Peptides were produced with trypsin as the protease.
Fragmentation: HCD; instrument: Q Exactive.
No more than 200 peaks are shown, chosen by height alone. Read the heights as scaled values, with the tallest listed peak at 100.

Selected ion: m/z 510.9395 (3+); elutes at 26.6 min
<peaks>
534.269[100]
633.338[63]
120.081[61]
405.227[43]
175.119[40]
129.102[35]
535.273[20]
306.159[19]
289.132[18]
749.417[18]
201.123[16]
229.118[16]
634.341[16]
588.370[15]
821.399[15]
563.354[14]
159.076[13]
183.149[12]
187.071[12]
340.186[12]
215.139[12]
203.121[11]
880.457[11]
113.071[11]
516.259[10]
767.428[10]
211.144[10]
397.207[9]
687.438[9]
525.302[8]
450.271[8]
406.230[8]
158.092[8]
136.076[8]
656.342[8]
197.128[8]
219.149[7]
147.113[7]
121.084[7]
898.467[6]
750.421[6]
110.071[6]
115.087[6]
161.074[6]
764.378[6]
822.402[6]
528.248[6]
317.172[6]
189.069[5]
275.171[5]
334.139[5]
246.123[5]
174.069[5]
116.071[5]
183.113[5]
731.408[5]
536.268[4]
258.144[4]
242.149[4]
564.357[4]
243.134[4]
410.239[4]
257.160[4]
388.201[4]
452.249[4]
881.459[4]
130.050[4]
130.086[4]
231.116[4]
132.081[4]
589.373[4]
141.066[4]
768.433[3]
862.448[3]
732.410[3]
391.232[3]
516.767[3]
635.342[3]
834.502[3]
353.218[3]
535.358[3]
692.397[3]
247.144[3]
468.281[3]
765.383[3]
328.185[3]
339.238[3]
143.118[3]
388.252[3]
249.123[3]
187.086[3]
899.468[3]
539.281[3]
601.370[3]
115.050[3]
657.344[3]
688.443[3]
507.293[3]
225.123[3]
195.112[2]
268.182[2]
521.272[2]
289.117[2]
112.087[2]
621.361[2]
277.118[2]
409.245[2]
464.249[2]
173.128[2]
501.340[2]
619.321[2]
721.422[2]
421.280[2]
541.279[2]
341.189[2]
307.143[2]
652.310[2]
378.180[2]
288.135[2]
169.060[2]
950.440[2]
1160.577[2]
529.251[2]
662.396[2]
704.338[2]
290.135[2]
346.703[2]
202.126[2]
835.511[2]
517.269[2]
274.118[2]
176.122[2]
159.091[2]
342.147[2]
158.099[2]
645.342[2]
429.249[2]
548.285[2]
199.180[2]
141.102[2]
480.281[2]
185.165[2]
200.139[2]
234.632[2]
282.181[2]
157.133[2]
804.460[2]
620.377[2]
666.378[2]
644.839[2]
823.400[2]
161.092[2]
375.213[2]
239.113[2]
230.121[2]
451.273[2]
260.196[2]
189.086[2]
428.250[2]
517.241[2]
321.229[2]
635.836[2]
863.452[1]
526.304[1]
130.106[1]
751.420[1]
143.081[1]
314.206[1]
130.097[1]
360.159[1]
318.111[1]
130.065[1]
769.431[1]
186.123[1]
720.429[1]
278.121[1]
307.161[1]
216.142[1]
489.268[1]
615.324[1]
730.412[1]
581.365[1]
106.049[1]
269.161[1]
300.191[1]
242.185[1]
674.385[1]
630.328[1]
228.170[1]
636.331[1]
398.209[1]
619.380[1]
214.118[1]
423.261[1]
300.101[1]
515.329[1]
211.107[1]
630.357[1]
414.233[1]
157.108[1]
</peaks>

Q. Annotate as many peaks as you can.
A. 112.087 imm(R-NH3); 157.108 y1-H2O; 158.092 y1-NH3; 159.076 internal EG-CO; 161.074 internal GM-CO; 169.060 internal EG-H2O; 175.119 y1; 176.122 y1 iso1; 183.149 internal PL-CO; 187.071 internal EG; 189.069 internal GM; 201.123 internal VE-CO; 202.126 internal VE-CO iso1; 203.121 internal MV-CO; 211.107 internal VE-H2O; 211.144 internal PL; 215.139 a2; 216.142 a2 iso1; 225.123 b2-H2O; 229.118 internal VE; 230.121 internal VE iso1; 231.116 internal MV; 242.185 internal LK; 243.134 b2; 282.181 b5-H2O^2; 288.135 internal GMV; 289.132 y2-NH3; 290.135 y2-NH3 iso1; 300.101 internal EGM-H2O; 306.159 y2; 307.161 y2 iso1; 317.172 y5^2; 318.111 internal EGM; 328.185 internal VEV; 339.238 internal LKP; 340.186 internal PLE; 341.189 internal PLE iso1; 342.147 internal MVE-H2O; 346.703 b6-H2O^2; 353.218 b3-H2O; 360.159 internal MVE; 375.213 b7-H2O^2; 388.201 y3-NH3; 397.207 internal PLEG; 398.209 internal PLEG iso1; 405.227 y3; 406.230 y3 iso1; 450.271 b4-H2O; 451.273 b4-H2O iso1; 468.281 b4; 516.259 y4-H2O; 517.241 y4-NH3; 528.248 internal PLEGM; 529.251 internal PLEGM iso1; 534.269 y4; 535.273 y4 iso1; 563.354 b5-H2O; 564.357 b5-H2O iso1; 581.365 b5; 615.324 y5-H2O; 633.338 y5; 634.341 y5 iso1; 635.342 y5 iso2; 635.836 y11-H2O^2; 644.839 y11^2; 645.342 y11^2 iso1; 692.397 b6-H2O; 749.417 b7-H2O; 750.421 b7-H2O iso1; 751.420 b7-H2O iso2; 764.378 y6; 765.383 y6 iso1; 767.428 b7; 768.433 b7 iso1; 769.431 b7 iso2; 821.399 y7; 822.402 y7 iso1; 823.400 y7 iso2; 880.457 b8-H2O; 881.459 b8-H2O iso1; 898.467 b8; 899.468 b8 iso1; 950.440 y8; 1160.577 y10

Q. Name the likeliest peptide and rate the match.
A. ELKPLEGMVEVMR
Confidence: confident

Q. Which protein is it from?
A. Peptidase M24 (Cthe_0848, A3DDQ4, Acetivibrio thermocellus), residues 119 to 131.